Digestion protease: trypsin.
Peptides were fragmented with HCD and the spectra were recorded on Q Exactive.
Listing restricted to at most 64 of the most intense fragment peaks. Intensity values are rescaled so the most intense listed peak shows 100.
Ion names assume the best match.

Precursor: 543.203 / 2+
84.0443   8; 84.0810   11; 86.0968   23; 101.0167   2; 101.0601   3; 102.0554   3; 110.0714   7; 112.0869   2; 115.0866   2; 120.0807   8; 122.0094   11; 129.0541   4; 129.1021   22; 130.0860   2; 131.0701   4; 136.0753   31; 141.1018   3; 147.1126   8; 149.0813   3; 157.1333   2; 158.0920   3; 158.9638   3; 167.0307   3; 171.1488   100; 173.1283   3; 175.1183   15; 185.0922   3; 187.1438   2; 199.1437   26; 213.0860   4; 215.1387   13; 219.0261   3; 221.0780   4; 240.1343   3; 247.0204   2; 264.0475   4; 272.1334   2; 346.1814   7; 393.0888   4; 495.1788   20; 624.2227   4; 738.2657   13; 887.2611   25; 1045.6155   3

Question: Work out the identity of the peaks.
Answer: immonium E-H2O (84.0443); immonium E (102.0554); immonium R-NH3 (112.0869); y1-NH3 (158.0920); a2 (171.1488); y1 (175.1183); b2 (199.1437); internal-C[Methylthio]N (264.0475); y2-NH3 (272.1334); y3 (346.1814); internal-C[Methylthio]NE (393.0888); y4 (495.1788); y5 (624.2227); y6 (738.2657); y7 (887.2611)

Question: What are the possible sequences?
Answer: {"VVC[Methylthio]NEC[Methylthio]GNR": "99%"}